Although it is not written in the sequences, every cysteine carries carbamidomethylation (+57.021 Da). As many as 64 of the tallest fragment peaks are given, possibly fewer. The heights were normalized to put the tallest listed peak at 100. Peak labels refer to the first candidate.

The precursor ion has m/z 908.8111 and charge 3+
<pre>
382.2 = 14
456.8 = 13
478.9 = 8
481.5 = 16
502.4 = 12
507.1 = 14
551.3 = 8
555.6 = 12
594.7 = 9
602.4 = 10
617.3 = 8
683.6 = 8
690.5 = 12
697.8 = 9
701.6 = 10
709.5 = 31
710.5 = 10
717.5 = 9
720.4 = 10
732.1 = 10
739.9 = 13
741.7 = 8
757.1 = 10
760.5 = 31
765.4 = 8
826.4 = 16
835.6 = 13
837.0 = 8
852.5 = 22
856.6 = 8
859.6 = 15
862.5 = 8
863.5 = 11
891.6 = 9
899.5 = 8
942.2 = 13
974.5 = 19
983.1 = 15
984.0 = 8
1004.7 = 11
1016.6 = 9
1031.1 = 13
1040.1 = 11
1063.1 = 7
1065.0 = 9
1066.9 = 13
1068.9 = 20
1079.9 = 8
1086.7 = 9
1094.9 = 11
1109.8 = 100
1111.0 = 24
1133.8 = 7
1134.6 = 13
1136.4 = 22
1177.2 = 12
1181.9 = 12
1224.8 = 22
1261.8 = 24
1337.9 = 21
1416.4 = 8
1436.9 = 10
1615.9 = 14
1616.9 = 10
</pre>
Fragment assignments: y6 (701.6), y9^2 +TPL (507.1), y10 +P (1109.8), y10^2 (555.6), y11 +D (1224.8), y12 +L (1337.9), y13 +V (1436.9), y18^2 (983.1), b7 (760.5), b9 +FP (1004.7), b15 (1615.9), y6-H2O (683.6), y22-H2O^2 (1181.9), b15 isotope (1616.9)
Possible peptides: {"ACLCAALFPNVAVLDPTPLLQQQGK": 0.90}
Modifications: only the fixed ones
Error: -0.9 ppm
Explained intensity: 32%
Protein: RNA helicase (Tb04.2H8.840, Q583X9)
Protein's organism: Trypanosoma brucei
Neutral mass: 2723.411 Da
Order not fixed by the main ion series: A1-L7, F8-P9, N10-A12, T17-L19, L20-K25

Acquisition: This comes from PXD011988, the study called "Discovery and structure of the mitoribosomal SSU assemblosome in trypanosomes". This one is from Trypanosoma brucei brucei TREU927. Recorded for this sample: strain: TREU927; material: affinity-purified mitoribosomal small subunit assembly intermediate. Cleaved with trypsin. Tandem mass spectra were obtained on LTQ Orbitrap Elite. Fragment masses are of low resolution, good to about 0.5 m/z.